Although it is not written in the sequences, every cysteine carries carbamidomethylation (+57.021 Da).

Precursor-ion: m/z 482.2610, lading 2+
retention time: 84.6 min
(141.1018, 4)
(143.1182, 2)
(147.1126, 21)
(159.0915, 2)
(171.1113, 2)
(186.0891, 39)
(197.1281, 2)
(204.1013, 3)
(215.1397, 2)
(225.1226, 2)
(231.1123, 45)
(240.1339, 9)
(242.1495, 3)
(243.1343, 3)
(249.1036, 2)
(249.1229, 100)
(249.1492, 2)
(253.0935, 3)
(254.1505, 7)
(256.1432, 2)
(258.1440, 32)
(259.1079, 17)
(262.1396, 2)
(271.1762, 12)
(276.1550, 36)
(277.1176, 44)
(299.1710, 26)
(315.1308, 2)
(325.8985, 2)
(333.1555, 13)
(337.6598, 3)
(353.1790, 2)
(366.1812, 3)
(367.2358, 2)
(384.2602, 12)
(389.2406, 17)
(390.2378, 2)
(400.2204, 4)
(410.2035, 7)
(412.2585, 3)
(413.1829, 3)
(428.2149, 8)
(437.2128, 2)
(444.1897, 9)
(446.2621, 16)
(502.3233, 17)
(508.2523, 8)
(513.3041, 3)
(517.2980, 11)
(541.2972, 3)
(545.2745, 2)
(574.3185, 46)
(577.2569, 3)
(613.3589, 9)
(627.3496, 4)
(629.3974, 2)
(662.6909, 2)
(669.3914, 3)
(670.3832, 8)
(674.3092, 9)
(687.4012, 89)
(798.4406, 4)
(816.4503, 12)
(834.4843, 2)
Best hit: FELGAGIEK [0.99]
Modifications: none | Theoretical neutral mass: 962.5073 Da | Share of listed intensity explained: 68% | Cleavages seen: 8 of 8 | Protein: Elongation factor Ts (tsf, P61331) | Location: 284-292
Fragment matches: 143.1182 (int. LG-CO), 147.1126 (y1), 171.1113 (int. LG), 186.0891 (int. GAG), 215.1397 (int. EL-CO), 225.1226 (int. EL-H2O), 242.1495 (int. LGA), 243.1343 (int. EL), 249.1229 (a2), 258.1440 (y2-H2O), 259.1079 (b2-H2O), 276.1550 (y2), 277.1176 (b2), 299.1710 (int. LGAG), 389.2406 (y3), 446.2621 (y4), 517.2980 (y5), 574.3185 (y6), 669.3914 (y7-H2O), 687.4012 (y7), 798.4406 (y8-H2O), 816.4503 (y8)

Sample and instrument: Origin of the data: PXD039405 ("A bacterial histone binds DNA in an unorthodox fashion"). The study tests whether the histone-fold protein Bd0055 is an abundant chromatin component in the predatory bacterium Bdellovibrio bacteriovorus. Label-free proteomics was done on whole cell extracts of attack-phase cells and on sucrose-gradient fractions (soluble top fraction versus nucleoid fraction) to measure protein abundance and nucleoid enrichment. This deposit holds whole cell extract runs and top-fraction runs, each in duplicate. Sample details: organism: Bdellovibrio bacteriovorus; material: cells; extract: whole cell extract; method: Q Exactive, HCD, 120 min gradient. Enzymatic digestion was performed using trypsin. Spectra were acquired by HCD fragmentation.